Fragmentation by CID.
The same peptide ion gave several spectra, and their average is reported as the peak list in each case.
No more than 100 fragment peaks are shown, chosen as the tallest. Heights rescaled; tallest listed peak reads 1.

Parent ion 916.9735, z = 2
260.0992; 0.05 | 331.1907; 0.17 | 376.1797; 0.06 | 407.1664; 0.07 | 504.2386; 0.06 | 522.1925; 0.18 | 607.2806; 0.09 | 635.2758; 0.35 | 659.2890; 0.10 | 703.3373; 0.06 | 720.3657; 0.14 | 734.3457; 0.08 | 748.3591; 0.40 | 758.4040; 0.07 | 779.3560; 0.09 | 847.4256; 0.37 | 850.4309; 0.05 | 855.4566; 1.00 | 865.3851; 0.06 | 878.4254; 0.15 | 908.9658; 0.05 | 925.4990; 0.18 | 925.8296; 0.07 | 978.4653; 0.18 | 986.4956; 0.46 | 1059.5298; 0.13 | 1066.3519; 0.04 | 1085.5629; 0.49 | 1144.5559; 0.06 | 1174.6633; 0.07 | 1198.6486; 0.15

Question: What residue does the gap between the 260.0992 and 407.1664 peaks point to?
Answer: Peak-to-peak difference 147.0672; matches phenylalanine (F), residue mass 147.0684.

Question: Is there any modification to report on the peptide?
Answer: No, there is none to report.

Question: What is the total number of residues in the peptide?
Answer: 17 residues long.

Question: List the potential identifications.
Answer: MQFDLIVMPGGLQGAQK - almost certain

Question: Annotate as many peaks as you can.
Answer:
b_2 260.0992
internal FDL 376.1797
b_3 407.1664
internal QFDL 504.2386
b_4 522.1925
a_5 607.2806
b_5 635.2758
a_6 720.3657
b_6 748.3591
y_8 758.4040
b_7 847.4256
y_9 855.4566
b_8 978.4653
y_10 986.4956
y_11 1085.5629
y_12 1198.6486

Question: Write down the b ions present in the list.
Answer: b2, b3, b4, b5, b6, b7 and b8.

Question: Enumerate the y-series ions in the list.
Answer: y8, y9, y10, y11 and y12.

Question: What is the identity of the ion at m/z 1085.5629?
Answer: m/z 1085.5629 is identified as y_11, representing the last 11 residues (VMPGGLQGAQK), charge 1+.